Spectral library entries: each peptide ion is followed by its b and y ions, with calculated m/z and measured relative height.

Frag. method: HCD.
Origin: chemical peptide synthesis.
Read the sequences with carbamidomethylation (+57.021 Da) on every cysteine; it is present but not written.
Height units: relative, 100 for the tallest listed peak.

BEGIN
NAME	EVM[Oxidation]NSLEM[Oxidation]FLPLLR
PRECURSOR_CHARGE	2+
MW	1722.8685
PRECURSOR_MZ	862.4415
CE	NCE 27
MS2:
175.12  9 [y1]
229.12  2 [b2]
288.20  8 [y2]
376.15  6 [b3]
401.29  3 [y3]
490.20  2 [b4]
498.34  100 [y4]
577.23  5 [b5]
611.42  16 [y5]
674.87  1 [y11++]
690.31  3 [b6]
748.39  9 [y12++]
758.49  12 [y6]
819.36  3 [b7]
905.53  16 [y7]
966.39  2 [b8]
1034.57  26 [y8]
1113.46  4 [b9]
1147.65  14 [y9]
1226.54  6 [b10]
1234.69  8 [y10]
1348.73  8 [y11]
END

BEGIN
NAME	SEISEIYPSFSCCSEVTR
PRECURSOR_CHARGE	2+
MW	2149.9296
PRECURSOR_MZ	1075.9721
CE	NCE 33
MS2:
175.12  2 [y1]
217.08  22 [b2]
276.17  3 [y2]
330.17  26 [b3]
375.24  3 [y3]
417.20  5 [b4]
546.24  14 [b5]
591.31  2 [y5]
659.32  6 [b6]
665.28  10 [y11++]
746.81  6 [y12++]
751.34  3 [y6]
822.39  1 [b7]
911.37  4 [y7]
998.40  11 [y8]
1145.47  5 [y9]
1232.50  8 [y10]
1329.56  100 [y11]
1492.62  30 [y12]
1605.70  6 [y13]
END

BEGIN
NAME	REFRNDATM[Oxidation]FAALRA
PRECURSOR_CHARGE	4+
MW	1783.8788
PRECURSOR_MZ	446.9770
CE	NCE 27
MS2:
215.64  1 [y4++]
246.16  2 [y2]
286.15  1 [b2]
359.24  21 [y3]
379.84  6 [b9+++]
409.70  13 [b6++]
430.28  100 [y4]
445.22  10 [b7++]
495.74  35 [b8++]
501.31  31 [y5]
569.26  74 [b9++]
642.79  28 [b10++]
648.38  15 [y6]
678.31  3 [b11++]
END

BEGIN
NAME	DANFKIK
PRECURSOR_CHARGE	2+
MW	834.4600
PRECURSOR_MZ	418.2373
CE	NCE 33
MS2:
147.11  100 [y1]
187.07  72 [b2]
260.20  53 [y2]
301.11  28 [b3]
325.21  25 [y5++]
360.72  31 [y6++]
388.29  39 [y3]
448.18  8 [b4]
535.36  67 [y4]
649.40  75 [y5]
689.36  8 [b6]
720.44  6 [y6]
END

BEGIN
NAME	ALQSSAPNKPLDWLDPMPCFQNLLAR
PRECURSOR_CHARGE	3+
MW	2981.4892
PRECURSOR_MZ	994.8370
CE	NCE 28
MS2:
175.12  6 [y1]
185.13  6 [b2]
246.16  7 [y2]
313.19  9 [b3]
359.24  7 [y3]
400.22  4 [b4]
472.32  3 [y4]
487.25  2 [b5]
511.27  2 [y8++]
558.29  7 [b6]
559.79  100 [y9++]
586.37  6 [y5]
611.82  3 [b12++]
625.31  7 [y10++]
673.84  16 [y11++]
704.86  4 [b13++]
714.43  7 [y6]
731.35  4 [y12++]
761.41  1 [b14++]
818.92  2 [b15++]
861.49  12 [y7]
867.45  2 [b16++]
897.48  2 [b9]
994.53  1 [b10]
994.99  2 [y16++]
1021.52  9 [y8]
1107.62  3 [b11]
1118.58  76 [y9]
1213.11  5 [y20++]
1222.64  11 [b12]
1248.63  2 [y21++]
1249.62  8 [y10]
1335.66  2 [y23++]
1346.67  46 [y11]
1408.72  2 [b13]
1461.70  15 [y12]
1521.81  3 [b14]
1574.78  2 [y13]
1636.83  14 [b15]
1864.93  2 [b17]
END

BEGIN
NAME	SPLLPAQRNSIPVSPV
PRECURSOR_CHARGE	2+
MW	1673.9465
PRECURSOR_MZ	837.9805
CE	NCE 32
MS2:
185.09  12 [b2]
215.14  6 [y2]
298.18  65 [b3]
302.17  3 [y3]
411.26  18 [b4]
498.29  2 [y5]
632.85  11 [y12++]
689.40  6 [y13++]
794.46  1 [y15++]
968.55  9 [y9]
1096.61  5 [y10]
1167.65  6 [y11]
1177.67  4 [b11]
1264.70  100 [y12]
1377.78  4 [y13]
1460.82  1 [b14]
1490.87  2 [y14]
END

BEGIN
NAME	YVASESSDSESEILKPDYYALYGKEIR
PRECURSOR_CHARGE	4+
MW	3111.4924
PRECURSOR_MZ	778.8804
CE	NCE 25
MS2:
175.12  6 [y1]
263.14  82 [b2]
288.20  15 [y2]
334.18  21 [b3]
421.21  6 [b4]
550.25  3 [b5]
602.36  9 [y5]
744.38  15 [y12++]
758.73  6 [y19+++]
765.43  12 [y6]
797.07  3 [y20+++]
808.43  12 [y13++]
826.08  12 [y21+++]
855.09  33 [y22+++]
864.97  9 [y14++]
878.51  3 [y7]
898.10  18 [y23+++]
899.43  6 [b24+++]
927.12  36 [y24+++]
949.55  3 [y8]
950.79  100 [y25+++]
1029.55  6 [y17++]
1094.07  3 [y18++]
1137.59  6 [y19++]
1195.10  3 [y20++]
1238.62  3 [y21++]
1282.13  9 [y22++]
1487.75  3 [y12]
END

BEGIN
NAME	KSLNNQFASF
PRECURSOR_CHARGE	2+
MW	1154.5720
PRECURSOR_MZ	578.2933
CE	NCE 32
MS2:
166.09  100 [y1]
216.13  3 [b2]
253.12  76 [y2]
279.16  3 [b5++]
324.16  3 [y3]
329.22  3 [b3]
343.19  9 [b6++]
416.72  4 [b7++]
443.26  4 [b4]
495.75  2 [b9++]
557.30  6 [b5]
685.36  33 [b6]
832.43  22 [b7]
903.47  27 [b8]
990.50  12 [b9]
END

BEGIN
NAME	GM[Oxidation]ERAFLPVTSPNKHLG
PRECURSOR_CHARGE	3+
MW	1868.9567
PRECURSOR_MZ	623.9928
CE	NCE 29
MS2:
189.12  14 [y2]
326.18  13 [y3]
333.19  20 [y6++]
354.66  4 [b6++]
376.71  12 [y7++]
411.20  15 [b7++]
427.23  15 [y8++]
454.28  3 [y4]
459.73  58 [b8++]
509.26  10 [b9++]
525.29  42 [y10++]
559.79  10 [b10++]
568.32  3 [y5]
581.83  3 [y11++]
665.37  39 [y6]
708.31  28 [b6]
752.40  23 [y7]
821.40  100 [b7]
841.43  15 [b15++]
853.45  48 [y8]
952.52  11 [y9]
1017.52  14 [b9]
1049.57  21 [y10]
1118.57  5 [b10]
1205.60  4 [b11]
END

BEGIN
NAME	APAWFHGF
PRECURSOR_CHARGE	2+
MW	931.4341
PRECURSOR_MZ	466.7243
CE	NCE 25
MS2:
166.09  6 [y1]
169.10  17 [b2]
223.11  5 [y2]
240.13  5 [b3]
355.67  2 [b6++]
360.17  8 [y3]
382.68  2 [y6++]
384.18  2 [b7++]
426.21  2 [b4]
431.21  100 [y7++]
507.24  8 [y4]
693.31  14 [y5]
710.34  2 [b6]
764.35  36 [y6]
861.40  8 [y7]
END

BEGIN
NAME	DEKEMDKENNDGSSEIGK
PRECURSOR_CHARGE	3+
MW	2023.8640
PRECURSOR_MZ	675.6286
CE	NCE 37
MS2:
147.11  27 [y1]
204.13  100 [y2]
245.08  12 [b2]
317.22  38 [y3]
373.17  5 [b3]
502.21  14 [b4]
503.21  7 [b8++]
533.29  11 [y5]
560.23  5 [b9++]
620.33  8 [y6]
633.25  9 [b5]
639.30  4 [y12++]
674.77  5 [b11++]
677.35  31 [y7]
748.28  9 [b6]
762.34  6 [y14++]
792.37  19 [y8]
826.86  8 [y15++]
876.38  6 [b7]
906.42  11 [y9]
1020.46  10 [y10]
1149.50  7 [y11]
END

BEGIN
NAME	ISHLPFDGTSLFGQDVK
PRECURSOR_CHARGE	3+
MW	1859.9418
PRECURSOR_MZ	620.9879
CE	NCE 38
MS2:
147.11  20 [y1]
201.12  8 [b2]
246.18  40 [y2]
338.18  100 [b3]
347.18  3 [y6++]
361.21  19 [y3]
405.71  4 [b7++]
451.27  43 [b4]
489.27  7 [y4]
546.29  67 [y5]
548.32  4 [b5]
693.36  85 [y6]
695.39  8 [b6]
806.44  18 [y7]
810.41  8 [b7]
867.44  8 [b8]
893.47  17 [y8]
968.48  3 [b9]
1055.52  4 [b10]
END

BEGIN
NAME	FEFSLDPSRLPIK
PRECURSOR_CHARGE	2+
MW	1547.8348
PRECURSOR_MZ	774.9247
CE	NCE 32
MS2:
147.11  11 [y1]
260.20  2 [y2]
277.12  52 [b2]
357.25  12 [y3]
405.76  6 [y7++]
424.19  9 [b3]
470.33  3 [y4]
511.22  5 [b4]
519.82  2 [y9++]
540.26  2 [b9++]
563.33  5 [y10++]
596.80  1 [b10++]
626.43  1 [y5]
636.87  21 [y11++]
645.33  2 [b11++]
701.39  4 [y12++]
713.47  2 [y6]
739.33  4 [b6]
810.52  100 [y7]
925.55  25 [y8]
1038.63  11 [y9]
1079.52  5 [b9]
1125.66  19 [y10]
1192.60  7 [b10]
1272.73  14 [y11]
1402.74  5 [b12]
END